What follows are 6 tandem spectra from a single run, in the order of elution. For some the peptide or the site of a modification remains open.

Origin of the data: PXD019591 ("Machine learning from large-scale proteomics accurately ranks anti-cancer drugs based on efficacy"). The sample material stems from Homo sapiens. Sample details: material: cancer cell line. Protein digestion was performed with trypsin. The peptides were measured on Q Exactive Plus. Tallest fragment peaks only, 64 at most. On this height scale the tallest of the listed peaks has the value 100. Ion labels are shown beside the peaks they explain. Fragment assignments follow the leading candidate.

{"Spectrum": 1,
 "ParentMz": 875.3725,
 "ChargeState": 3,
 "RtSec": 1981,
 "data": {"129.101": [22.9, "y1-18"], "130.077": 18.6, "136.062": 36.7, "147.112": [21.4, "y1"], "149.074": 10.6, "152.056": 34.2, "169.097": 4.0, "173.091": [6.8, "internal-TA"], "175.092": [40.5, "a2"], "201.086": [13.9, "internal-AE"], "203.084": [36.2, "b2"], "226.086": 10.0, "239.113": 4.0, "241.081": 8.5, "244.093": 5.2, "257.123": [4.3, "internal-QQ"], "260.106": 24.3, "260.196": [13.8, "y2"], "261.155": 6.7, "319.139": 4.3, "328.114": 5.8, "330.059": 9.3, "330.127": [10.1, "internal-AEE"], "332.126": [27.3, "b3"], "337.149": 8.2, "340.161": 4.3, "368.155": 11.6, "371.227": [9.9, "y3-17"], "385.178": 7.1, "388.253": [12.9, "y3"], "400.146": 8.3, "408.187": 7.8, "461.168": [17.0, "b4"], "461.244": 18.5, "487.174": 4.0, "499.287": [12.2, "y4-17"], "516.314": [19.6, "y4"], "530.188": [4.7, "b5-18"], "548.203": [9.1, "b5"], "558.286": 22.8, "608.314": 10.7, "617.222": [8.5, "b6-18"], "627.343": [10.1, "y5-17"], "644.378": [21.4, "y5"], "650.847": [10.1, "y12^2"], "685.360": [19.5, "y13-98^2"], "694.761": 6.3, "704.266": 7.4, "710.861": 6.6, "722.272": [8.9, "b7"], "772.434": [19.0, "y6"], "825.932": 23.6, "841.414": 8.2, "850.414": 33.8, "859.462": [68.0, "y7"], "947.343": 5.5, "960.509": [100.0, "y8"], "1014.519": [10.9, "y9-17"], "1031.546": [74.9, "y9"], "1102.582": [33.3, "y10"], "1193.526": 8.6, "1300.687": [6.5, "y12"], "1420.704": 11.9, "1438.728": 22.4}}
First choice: MAEESSSSSSSSS(+79.97)PTAATSQQQQLK
Chance of being right: 75%
Runners-up: MAEESSSSSSSS(+79.97)SPTAATSQQQQLK (5%)

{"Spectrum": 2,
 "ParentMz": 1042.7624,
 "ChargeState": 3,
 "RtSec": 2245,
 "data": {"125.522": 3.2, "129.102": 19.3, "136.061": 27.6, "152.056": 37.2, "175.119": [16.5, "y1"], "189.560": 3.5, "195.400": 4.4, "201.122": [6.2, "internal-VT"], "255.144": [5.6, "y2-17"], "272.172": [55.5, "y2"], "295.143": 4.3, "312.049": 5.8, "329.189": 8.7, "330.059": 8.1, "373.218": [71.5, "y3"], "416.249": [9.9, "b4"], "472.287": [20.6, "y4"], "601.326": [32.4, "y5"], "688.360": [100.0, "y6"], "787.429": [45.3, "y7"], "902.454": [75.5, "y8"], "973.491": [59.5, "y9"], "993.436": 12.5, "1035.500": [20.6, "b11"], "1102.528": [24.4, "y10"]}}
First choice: KVTSPSSSSSSSSSDSES(+79.97)DDEADVSEVTPR
Chance of being right: 20%
Runners-up: KVTSPSSSSSSSSSDS(+79.97)ESDDEADVSEVTPR (15%); KVTSPSSSSSSSSS(+79.97)DSESDDEADVSEVTPR (10%); KVTSPSSSSSSS(+79.97)SSDSESDDEADVSEVTPR (10%)

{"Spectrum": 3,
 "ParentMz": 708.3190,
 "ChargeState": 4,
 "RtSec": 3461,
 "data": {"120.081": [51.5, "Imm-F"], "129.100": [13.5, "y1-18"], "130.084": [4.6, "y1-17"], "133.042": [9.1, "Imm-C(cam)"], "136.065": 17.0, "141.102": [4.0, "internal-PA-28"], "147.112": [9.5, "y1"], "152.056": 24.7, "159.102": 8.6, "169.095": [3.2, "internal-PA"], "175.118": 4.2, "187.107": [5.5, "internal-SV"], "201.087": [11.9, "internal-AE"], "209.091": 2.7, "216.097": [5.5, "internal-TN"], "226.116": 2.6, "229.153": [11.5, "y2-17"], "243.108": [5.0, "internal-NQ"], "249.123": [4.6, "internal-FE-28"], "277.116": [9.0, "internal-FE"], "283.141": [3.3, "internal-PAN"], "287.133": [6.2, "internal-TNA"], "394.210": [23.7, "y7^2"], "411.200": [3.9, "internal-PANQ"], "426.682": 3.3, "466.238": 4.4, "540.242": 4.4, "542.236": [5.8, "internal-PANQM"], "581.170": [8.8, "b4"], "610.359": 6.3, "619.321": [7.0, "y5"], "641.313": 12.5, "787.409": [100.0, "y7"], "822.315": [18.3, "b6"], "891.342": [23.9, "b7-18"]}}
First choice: AY(+79.97)HEQLSVAEITNAC(+57.02)FEPANQMVK
Chance of being right: 90%
Elemental formula: C119H185N32O42PS2

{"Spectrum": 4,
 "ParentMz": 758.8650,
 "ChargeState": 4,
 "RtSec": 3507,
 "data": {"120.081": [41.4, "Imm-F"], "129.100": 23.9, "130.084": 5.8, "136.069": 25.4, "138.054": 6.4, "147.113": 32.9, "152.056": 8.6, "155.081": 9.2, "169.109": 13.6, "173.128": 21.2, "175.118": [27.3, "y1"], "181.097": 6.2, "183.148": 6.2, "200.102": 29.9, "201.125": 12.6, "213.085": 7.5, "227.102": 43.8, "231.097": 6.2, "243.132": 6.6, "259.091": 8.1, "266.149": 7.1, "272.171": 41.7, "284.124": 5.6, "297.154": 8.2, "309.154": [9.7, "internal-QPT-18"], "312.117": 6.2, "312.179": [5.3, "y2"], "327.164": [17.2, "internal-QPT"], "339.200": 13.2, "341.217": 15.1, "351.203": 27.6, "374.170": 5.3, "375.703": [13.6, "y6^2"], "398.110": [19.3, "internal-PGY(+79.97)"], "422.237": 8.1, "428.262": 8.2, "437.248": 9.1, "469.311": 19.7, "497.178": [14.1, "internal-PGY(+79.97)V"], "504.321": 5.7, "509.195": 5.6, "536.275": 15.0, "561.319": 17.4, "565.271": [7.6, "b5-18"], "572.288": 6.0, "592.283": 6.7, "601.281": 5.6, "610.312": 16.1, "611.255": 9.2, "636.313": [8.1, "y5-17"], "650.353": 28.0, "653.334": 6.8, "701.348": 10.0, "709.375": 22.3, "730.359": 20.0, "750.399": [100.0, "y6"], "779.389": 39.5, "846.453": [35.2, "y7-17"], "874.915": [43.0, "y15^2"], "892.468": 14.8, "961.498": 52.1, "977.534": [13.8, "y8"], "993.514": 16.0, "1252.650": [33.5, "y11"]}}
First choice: QQPTQFINPETPGY(+79.97)VGFANLPNQVHR
Chance of being right: 90%
Elemental formula: C133H199N38O42P
Organism: Homo sapiens

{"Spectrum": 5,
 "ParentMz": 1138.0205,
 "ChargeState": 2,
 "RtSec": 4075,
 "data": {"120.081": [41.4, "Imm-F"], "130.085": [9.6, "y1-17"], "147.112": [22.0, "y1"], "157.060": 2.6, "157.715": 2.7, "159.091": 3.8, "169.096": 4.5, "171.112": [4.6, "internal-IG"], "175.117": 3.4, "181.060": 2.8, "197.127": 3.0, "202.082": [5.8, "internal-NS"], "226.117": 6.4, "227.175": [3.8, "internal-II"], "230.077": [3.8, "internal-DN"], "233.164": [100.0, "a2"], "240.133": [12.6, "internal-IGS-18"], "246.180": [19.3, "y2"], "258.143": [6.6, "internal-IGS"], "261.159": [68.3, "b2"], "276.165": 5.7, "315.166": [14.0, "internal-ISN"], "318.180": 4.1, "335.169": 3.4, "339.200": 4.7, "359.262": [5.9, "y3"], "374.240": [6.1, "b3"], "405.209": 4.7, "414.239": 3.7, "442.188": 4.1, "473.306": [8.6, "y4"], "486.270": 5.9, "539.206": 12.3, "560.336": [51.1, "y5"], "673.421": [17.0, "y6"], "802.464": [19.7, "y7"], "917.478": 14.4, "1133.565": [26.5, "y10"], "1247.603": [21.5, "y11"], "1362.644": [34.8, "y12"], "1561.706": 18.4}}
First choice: FIIGSVS(+79.97)EDNSEDEISNLVK
Chance of being right: 55%
Runners-up: FIIGS(+79.97)VSEDNSEDEISNLVK (45%)
Organism: Homo sapiens

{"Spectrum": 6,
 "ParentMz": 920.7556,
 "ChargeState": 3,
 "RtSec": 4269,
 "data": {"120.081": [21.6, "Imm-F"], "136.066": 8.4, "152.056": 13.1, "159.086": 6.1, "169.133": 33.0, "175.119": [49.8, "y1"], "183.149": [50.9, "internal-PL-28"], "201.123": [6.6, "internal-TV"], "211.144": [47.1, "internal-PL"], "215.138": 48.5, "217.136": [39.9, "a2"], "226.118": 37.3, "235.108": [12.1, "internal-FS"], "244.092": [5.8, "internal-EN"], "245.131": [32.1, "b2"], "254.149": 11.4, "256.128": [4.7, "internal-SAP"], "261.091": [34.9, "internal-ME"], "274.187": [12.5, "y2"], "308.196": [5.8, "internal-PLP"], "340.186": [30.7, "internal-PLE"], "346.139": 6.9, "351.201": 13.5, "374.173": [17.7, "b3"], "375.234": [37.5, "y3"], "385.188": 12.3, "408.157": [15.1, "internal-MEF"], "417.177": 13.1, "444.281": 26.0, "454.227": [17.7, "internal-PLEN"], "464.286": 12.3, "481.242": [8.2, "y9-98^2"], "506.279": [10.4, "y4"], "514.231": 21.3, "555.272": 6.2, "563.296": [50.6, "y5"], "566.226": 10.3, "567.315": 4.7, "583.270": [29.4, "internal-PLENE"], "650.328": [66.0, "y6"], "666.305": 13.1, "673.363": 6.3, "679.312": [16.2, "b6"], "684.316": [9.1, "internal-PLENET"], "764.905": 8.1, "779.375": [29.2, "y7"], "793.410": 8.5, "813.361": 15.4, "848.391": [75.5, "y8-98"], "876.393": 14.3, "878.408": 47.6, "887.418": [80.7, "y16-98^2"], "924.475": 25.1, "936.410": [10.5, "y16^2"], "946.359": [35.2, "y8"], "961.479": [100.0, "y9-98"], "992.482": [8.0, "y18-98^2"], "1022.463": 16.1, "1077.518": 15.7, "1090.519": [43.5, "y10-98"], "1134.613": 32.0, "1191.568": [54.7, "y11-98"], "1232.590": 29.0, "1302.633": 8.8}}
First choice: IMEFSAPLPLENETEIS(+79.97)ESGMTVR
Chance of being right: 99%
Elemental formula: C115H187N28O44PS2
Organism: Homo sapiens